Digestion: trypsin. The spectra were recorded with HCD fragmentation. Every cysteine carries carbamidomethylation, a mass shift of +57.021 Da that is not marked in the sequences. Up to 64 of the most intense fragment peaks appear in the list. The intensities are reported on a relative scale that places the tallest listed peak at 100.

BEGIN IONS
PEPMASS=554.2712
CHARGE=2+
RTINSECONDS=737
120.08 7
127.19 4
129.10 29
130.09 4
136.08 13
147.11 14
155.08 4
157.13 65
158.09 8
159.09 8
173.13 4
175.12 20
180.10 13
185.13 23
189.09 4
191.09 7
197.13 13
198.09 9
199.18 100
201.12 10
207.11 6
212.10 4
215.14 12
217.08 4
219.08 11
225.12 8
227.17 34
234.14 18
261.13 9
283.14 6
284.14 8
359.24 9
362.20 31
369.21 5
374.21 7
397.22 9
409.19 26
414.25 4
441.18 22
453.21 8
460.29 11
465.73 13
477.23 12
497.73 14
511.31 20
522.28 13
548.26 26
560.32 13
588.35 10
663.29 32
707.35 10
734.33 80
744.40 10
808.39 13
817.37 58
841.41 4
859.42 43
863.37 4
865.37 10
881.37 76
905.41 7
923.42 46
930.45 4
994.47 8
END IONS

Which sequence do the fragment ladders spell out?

The precursor, m/z 554.2712 with charge state 2+, has neutral mass 1106.528 Da.

y series | from C-terminus | start H2O + H+ (19.018):
y1 147.11: +128.09 = K
y2 234.14: +87.03 = S
y(n) 362.20: +128.06 = a gap that fits Q, or A + G (order open)
y(n) 477.23: +115.03 = D
y(n) 548.26: +71.03 = A
y(n) 663.29: +115.03 = D
y(n) 734.33: +71.04 = A
y(n) 881.37: +147.04 = M(+15.99)
y(n) 994.47: +113.10 = L/I
Last y -> MH+ (whole peptide): 113.07 = L/I

From a start of one proton (1.007), the b ions read from the N-terminal end:
b2 227.17: +226.16 = a mass that would fit L/I + L/I
b3 374.21: +147.04 = M(+15.99)

Putting the steps together: LLM(ox)ADAD<gap 128.06>SK. This is not a full sequence. Leu and Ile weigh the same, so both are written L.

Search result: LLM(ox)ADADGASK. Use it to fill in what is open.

The gap of 128.06 is GA, calculated 128.059.
Peptide mass: 1106.528 Da (calculated).

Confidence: 0.99
Annotated peaks: 129.10: y1-H2O, 130.09: y1-NH3, 147.11: y1, 191.09: internal M(ox)A-CO, 199.18: a2, 219.08: internal M(ox)A, 227.17: b2, 234.14: y2, 261.13: internal LM(ox), 362.20: y4, 374.21: b3, 409.19: y9-CH4SO++, 441.18: y9++, 465.73: y10-CH4SO++, 477.23: y5, 497.73: y10++, 548.26: y6, 663.29: y7, 734.33: y8, 817.37: y9-CH4SO, 863.37: y9-H2O, 881.37: y9, 930.45: y10-CH4SO, 994.47: y10